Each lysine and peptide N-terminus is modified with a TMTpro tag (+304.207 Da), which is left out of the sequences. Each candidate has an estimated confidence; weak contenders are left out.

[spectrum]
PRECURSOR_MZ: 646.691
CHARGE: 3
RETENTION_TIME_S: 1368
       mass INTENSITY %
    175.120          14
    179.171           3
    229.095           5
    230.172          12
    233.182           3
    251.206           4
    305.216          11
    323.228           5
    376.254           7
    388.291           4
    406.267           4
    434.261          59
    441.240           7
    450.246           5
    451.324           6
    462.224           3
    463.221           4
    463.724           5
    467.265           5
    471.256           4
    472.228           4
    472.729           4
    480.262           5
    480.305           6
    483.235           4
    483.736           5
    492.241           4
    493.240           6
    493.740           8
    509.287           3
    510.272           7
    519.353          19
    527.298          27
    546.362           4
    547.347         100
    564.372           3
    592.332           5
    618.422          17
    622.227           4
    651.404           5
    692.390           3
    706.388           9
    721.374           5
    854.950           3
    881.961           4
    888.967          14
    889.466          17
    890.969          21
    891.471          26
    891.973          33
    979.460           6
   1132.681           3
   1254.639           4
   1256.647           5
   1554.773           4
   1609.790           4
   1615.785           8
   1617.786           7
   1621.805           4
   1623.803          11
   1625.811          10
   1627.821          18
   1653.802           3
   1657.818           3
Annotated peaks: 175.12 y1 +R | 527.30 y5 | 480.31 y6++ +K | 376.25 b1 +A | 592.33 b3 +SE | 721.37 b4 +E | 979.46 b6 +EE | 706.39 b7++ +K | 509.29 y5-H2O | 510.27 y5-NH3 | 305.22 cleaved tag
Peptide candidates: {"ASEEEEKPPASR": "90%"}
Elemental formula: C70[13C]14H138N18[15N]4O29
Monoisotopic mass: 1937.0351 Da
Explained intensity: 16%
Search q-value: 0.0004
From protein: NAC-alpha domain-containing protein 1 (Nacad, Q5SWP3)
Protein positions: 1173-1184
Measured neutral mass: 1937.051 Da

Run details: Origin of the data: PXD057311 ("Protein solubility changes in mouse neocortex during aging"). Biological source: Mus musculus. Sample conditions: run type: fraction series; material: neocortex; fraction: basic pH fraction 30. The digest was prepared with trypsin. These are HCD spectra acquired on Orbitrap Exploris 480.